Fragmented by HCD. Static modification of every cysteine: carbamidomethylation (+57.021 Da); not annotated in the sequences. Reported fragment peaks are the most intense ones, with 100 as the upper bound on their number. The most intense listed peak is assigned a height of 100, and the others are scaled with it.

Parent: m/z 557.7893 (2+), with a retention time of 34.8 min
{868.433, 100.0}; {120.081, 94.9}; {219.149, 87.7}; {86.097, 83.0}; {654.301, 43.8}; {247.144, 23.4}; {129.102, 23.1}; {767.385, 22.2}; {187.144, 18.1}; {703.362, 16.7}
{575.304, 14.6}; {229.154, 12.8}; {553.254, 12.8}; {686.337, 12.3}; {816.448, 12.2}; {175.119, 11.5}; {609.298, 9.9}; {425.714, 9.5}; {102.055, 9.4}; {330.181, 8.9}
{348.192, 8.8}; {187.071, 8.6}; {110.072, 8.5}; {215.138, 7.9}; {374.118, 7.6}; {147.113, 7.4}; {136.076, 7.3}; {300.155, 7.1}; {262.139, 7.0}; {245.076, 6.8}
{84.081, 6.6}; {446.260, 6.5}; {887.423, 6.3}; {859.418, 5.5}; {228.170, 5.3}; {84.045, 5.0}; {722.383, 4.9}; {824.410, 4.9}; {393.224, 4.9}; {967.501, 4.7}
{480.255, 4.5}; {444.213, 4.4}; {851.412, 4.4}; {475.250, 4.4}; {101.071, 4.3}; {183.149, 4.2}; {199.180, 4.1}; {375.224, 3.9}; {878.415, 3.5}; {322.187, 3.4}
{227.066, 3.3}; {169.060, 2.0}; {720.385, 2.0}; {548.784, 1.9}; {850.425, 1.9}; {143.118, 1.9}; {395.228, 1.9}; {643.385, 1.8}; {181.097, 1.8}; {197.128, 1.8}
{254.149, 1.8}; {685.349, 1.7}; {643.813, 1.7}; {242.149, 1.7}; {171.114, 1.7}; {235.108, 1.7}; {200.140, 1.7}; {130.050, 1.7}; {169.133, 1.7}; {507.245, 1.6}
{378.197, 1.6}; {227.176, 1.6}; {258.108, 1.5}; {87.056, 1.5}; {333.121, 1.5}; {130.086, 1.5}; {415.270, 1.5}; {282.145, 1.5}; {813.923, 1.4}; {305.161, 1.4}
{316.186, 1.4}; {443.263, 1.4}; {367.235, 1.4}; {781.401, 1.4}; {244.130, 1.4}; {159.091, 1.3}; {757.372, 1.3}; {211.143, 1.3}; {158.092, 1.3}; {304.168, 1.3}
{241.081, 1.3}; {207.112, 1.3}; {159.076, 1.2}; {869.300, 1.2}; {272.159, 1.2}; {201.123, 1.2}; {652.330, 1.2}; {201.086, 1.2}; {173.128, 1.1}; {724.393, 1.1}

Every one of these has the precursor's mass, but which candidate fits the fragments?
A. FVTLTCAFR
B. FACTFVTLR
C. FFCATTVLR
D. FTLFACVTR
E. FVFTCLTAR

A fits best.

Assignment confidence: high, 99%
Peak identities:
  868.433 y7
  120.081 imm F
  219.149 a2
  86.097 imm L/I
  654.301 y5
  247.144 b2
  767.385 y6
  187.144 internal TL-CO
  553.254 y4
  175.119 y1
  425.714 y7-H2O²⁺
  330.181 b3-H2O
  348.192 b3
  215.138 internal TL
  393.224 y3
  967.501 y8
  851.412 y7-NH3
  475.250 y8-H2O²⁺
  322.187 y2
  548.784 parent-H2O²⁺
  850.425 y7-H2O
  197.128 internal TL-H2O
  333.121 internal TCA
  305.161 y2-NH3
  316.186 internal TLT
  443.263 b4-H2O
  158.092 y1-NH3
  201.123 internal VT
  173.128 internal VT-CO